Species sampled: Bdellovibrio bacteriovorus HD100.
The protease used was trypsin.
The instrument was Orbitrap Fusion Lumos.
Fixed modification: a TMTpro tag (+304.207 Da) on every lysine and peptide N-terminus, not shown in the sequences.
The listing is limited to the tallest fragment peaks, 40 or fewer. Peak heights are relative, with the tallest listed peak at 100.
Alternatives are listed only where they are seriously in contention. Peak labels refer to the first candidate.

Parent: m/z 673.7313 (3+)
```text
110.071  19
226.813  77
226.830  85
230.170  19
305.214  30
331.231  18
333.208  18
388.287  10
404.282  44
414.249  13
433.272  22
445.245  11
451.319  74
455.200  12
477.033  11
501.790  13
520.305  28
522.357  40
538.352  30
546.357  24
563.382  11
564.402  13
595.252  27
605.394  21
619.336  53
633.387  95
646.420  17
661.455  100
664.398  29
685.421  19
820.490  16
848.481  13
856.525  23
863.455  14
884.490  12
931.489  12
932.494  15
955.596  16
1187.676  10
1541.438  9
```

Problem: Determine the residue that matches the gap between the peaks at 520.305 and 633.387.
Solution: The peaks are 113.082 apart, matching leucine or isoleucine (L/I) with residue mass 113.084.

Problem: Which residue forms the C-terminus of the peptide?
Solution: Lysine, written K.

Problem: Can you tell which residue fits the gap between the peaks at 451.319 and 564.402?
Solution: The step is 113.083; leucine or isoleucine (L/I) has residue mass 113.084 and matches it.

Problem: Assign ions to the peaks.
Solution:
305.21: tag ion
331.23: y3^2+
433.27: b1
451.32: y1
520.31: b2
564.40: y2
605.39: a3
633.39: b3
661.46: y3

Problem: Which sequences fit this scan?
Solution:
- QSLPPMEGTLPLK (confidence 99%)